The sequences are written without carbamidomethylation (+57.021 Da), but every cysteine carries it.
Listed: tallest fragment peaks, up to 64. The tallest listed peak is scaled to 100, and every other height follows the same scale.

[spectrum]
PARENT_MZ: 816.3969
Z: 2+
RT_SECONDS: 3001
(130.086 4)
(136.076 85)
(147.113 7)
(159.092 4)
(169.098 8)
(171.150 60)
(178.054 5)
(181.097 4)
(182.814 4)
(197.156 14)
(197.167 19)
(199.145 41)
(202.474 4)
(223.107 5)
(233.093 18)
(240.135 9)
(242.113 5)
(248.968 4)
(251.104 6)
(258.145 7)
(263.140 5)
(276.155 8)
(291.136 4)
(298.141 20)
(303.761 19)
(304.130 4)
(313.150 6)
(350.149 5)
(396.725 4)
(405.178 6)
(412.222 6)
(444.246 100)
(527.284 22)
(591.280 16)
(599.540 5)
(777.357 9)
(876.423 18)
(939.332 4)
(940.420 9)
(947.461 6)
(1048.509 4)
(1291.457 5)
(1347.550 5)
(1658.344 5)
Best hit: VVYSATAYWM(+15.99)PAEK
Conf.: 99%
Alternative assignments: none in contention
Mods: oxidation on M10
Precursor error: +5.6 ppm
Intensity explained: 77%
Cleavages seen: 7 of 13
Organism: Equus caballus
Cleavage: one end was not made by the enzyme
Order not fixed by the main ion series: Y3-A7, P11-A12
Peak identities:
y1-NH3 130.086
imm Y 136.076
y1 147.113
imm W 159.092
internal PA 169.098
a2 171.150
b2 199.145
internal YS-CO 223.107
internal YS-H2O 233.093
internal YS 251.104
y2-H2O 258.145
internal VY 263.140
y2 276.155
internal PAE 298.141
internal YW 350.149
y4 444.246
y5-CH4SO 527.284
y5 591.280
y6 777.357
y7-CH4SO 876.423
y7 940.420
y8-CH4SO 947.461
y9-CH4SO 1048.509

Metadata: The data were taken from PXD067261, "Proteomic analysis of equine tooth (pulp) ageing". Sampled organism(s): Equus caballus. The sample: material: dental pulp of cheek tooth; extract: guanidine hydrochloride extract. Enzyme: trypsin. Acquisition was done on Q Exactive HF.